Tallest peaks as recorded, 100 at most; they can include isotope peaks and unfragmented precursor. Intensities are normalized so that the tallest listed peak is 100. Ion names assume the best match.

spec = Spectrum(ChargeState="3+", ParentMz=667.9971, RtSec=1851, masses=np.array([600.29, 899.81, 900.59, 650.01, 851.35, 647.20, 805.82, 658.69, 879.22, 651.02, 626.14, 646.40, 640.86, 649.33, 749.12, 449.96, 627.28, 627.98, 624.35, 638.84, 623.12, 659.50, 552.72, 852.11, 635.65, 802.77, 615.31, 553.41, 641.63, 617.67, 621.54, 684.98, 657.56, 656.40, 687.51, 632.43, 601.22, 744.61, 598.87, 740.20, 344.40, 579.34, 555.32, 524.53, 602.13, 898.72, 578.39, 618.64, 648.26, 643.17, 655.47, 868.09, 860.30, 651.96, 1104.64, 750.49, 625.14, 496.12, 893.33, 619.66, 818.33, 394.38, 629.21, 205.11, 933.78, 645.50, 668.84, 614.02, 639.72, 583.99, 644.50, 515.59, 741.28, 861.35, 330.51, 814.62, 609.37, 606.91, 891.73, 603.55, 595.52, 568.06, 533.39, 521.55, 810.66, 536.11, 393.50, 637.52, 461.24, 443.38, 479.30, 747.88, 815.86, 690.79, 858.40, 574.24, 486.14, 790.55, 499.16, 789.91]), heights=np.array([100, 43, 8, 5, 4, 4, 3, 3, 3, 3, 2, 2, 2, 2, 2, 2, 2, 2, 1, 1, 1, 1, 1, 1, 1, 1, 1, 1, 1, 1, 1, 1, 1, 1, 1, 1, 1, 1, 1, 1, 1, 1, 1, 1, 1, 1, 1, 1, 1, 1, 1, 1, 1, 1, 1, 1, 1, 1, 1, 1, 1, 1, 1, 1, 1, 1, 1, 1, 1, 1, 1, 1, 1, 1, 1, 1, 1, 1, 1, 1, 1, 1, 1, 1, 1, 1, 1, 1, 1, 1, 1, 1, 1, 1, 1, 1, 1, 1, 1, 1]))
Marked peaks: 851.35 = y19++, 899.81 = y20++ +P, 600.29 = y20+++, 658.69 = b15++
Match: GM[Oxidation]PPPLR[Methyl]GGPGGPGGPGGPM[Oxidation]GR
Estimated confidence: toss-up

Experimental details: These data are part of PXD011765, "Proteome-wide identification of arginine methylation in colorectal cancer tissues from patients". Organism of origin: Homo sapiens. Conditions of this sample: material: colon tumour tissue, pooled from 10 patients; clinical group: colorectal cancer stage II and III. The proteins underwent trypsin digestion. Which instrument and fragmentation? LTQ Orbitrap Velos and CID. Fragment tolerance: 0.5 m/z.